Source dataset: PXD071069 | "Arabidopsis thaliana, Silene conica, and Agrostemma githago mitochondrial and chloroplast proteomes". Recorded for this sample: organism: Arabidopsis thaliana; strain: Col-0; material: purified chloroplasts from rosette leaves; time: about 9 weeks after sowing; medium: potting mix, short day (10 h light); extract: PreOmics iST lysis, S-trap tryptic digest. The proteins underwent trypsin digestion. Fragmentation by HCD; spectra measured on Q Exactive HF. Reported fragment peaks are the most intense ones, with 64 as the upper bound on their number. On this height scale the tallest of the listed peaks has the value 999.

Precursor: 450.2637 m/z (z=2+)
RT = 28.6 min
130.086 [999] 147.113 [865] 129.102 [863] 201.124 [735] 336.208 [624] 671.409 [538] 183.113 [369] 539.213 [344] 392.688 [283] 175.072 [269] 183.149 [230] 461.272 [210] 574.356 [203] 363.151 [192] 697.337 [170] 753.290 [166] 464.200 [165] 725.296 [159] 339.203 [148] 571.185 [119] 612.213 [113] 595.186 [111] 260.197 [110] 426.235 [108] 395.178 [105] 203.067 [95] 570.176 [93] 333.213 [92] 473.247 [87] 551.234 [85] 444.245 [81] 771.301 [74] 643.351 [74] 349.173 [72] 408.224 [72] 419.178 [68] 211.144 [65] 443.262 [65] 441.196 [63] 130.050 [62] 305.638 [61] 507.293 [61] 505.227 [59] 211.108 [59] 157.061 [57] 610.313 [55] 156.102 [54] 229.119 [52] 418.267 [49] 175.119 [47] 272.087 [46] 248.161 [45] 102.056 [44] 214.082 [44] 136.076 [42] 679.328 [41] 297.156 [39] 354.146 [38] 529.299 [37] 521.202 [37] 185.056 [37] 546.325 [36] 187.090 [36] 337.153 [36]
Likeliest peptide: EVPIQSVK (almost certain, 99%)
Mods: none | Error: +0.5 ppm | Backbone bonds with an ion: 5 of 7 | Residues whose order the peaks leave open: E1-V2, S6-V7
Identified fragments: 102.056 (a1) | 129.102 (y1-H2O) | 130.086 (y1-NH3) | 147.113 (y1) | 183.149 (PI-CO internal) | 201.124 (a2) | 211.108 (b2-H2O) | 211.144 (PI internal) | 229.119 (b2) | 333.213 (y3) | 336.208 (y6(2+)) | 339.203 (PIQ internal) | 426.235 (PIQS internal) | 443.262 (y4-H2O) | 444.245 (y4-NH3) | 461.272 (y4) | 574.356 (y5) | 671.409 (y6)